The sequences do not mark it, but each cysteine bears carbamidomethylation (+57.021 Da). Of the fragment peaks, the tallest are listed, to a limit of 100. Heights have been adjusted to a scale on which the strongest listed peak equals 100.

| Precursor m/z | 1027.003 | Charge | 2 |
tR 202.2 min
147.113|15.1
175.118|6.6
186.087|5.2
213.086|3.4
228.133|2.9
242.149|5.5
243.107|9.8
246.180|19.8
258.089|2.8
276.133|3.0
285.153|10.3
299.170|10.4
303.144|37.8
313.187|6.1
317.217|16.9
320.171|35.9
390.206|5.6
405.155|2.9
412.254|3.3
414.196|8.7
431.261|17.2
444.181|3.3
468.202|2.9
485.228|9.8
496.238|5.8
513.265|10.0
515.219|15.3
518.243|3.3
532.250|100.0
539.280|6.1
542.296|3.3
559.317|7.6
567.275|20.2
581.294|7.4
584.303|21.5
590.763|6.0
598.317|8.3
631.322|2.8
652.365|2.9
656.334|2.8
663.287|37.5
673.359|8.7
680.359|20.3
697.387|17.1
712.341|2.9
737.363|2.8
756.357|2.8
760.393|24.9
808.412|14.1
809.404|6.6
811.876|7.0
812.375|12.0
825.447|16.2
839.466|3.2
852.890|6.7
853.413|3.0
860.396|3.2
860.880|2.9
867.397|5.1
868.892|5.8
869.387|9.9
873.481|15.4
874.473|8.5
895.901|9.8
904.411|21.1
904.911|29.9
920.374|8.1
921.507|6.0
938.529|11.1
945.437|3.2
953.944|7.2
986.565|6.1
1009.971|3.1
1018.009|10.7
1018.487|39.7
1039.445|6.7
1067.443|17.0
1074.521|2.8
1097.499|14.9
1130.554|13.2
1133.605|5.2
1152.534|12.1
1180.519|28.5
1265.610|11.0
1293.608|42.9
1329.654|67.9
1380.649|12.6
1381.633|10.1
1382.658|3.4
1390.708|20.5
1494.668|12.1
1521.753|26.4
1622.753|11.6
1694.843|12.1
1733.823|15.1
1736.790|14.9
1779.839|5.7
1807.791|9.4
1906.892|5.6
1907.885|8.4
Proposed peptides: {"YRPDMPCFLLSNQNAVK": "99%"}
Explained intensity: 66%
Bond coverage: 13 of 16
Protein: Disks large-associated protein 5 (DLGAP5, Q15398)
Position in protein: 123-139
Precursor neutral mass: 2051.991 Da
Matched peaks: b4 532.250 | b10 1293.608 | precursor-NH3 2+ 1018.487 | b2-NH3 303.144 | b5 663.287 | b2 320.171 | b15 2+ isotope 904.911 | b9 1180.519 | y13 1521.753 | y7 760.393 | b15 2+ 904.411 | y12 1390.708 | y2 246.180 | y4 431.261 | b8 1067.443 | y3 317.217 | y8 873.481 | b4-NH3 515.219 | y1 147.113 | y15 1733.823 | b14 1736.790 | b11 1380.649 | a9 1152.534 | b12 1494.668 | b13 2+ isotope 812.375 | b13 1622.753 | a10 1265.610 | precursor-H2O 2+ 1018.009 | internal NAV 285.153 | b14 2+ isotope 869.387 | b15-NH3 2+ 895.901 | internal NQ 243.107 | y6 673.359 | b16 isotope 1907.885 | b7 920.374 | y5 559.317 | b16 2+ 953.944 | b13 2+ 811.876 | a8 1039.445 | y9 986.565 | b9 2+ 590.763 | b14 2+ 868.892 | b16 1906.892 | internal NA 186.087 | internal PD 213.086 | internal SNQN 444.181 | y5-NH3 542.296 | internal PCFL 518.243 | b16-NH3 2+ 945.437 | internal PCF 405.155 | y6-NH3 656.334 | internal PC 258.089 | internal PCFLL 631.322

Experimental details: The sample is from Homo sapiens. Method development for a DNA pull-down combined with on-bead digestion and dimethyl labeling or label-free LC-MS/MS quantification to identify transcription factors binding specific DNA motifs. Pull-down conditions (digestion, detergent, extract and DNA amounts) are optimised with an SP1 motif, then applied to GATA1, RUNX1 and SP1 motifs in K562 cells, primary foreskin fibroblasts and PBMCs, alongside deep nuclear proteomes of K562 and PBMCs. Conditions of this sample: strain: K562; treatment: none (nuclear proteome); extract: nuclear extract, FASP digest; method: label-free, SAX fractionation; fraction: SAX pH 11. The proteins underwent trypsin digestion. Fragmented using HCD.